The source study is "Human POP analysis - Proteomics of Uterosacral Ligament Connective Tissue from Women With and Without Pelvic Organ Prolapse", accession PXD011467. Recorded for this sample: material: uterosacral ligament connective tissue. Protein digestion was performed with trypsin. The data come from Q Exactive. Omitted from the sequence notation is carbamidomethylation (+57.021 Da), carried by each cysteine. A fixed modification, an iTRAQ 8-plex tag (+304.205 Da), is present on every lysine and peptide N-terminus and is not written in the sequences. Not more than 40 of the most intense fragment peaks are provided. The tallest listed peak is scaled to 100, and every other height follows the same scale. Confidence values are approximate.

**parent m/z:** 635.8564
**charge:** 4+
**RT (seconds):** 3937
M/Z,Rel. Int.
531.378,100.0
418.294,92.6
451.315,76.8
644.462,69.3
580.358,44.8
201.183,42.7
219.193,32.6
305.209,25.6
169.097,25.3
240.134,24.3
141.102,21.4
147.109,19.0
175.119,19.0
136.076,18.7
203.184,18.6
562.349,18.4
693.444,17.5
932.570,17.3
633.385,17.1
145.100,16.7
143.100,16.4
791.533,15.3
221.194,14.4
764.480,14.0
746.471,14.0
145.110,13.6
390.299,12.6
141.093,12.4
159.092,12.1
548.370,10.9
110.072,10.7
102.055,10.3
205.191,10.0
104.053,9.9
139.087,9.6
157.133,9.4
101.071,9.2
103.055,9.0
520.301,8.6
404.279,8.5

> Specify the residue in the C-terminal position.
Lysine, written K.

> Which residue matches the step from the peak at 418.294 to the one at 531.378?
The separation is 113.084, consistent with leucine or isoleucine (L/I) at residue mass 113.084.

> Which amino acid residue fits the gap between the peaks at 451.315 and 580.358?
For a gap of 129.043, the match is glutamate (E), with residue mass 129.043.

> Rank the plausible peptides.
LLLFSDGNSQGATPAAIEK (very high, 99%)

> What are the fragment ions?
- y1, 451.315
- y2, 580.358
- y3, 693.444
- y4, 764.480
- y6, 932.570
- b1, 418.294
- b2, 531.378
- b3, 644.462
- b4, 791.533
- y2-H2O, 562.349
- y4-H2O, 746.471
- a1, 390.299
- internal PA-CO, 141.102
- internal PA, 169.097
- internal PAA, 240.134
- Q immonium, 101.071
- E immonium, 102.055
- whole tag, 305.209